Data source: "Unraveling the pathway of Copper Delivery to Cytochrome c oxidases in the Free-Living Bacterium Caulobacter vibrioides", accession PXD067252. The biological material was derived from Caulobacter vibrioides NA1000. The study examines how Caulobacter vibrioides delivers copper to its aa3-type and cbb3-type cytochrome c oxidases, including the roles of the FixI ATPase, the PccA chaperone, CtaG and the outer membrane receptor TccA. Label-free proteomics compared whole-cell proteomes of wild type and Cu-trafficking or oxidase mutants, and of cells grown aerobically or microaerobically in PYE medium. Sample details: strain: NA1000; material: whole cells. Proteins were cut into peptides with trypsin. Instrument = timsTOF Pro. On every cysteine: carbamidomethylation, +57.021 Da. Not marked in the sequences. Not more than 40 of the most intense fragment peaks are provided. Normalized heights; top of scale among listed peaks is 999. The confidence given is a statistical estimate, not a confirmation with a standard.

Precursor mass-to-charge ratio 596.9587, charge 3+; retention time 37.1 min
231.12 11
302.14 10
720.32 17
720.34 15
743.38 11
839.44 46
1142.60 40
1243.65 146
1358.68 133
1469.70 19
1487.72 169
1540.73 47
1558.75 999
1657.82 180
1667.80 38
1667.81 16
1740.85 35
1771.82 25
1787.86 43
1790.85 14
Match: MVAEDTFRPPWFHR
Certainty: almost certain, 99%
Elemental formula: C83H117N23O20S; Mass error: -1.3 ppm; From protein: Homogentisate 1,2-dioxygenase (hmgA, B8H072); Residues: 314-327; Organism: Caulobacter vibrioides; Measured neutral mass: 1787.854 Da; Specificity: one end was not made by the enzyme; Order not fixed by the main ion series: F7-R8, P9-R14
Peaks accounted for: 231.12 [b(2)], 839.44 [y(6)], 1142.60 [y(8)], 1243.65 [y(9)], 1358.68 [y(10)], 1469.70 [y(11)-H2O], 1487.72 [y(11)], 1540.73 [y(12)-H2O], 1558.75 [y(12)], 1657.82 [y(13)]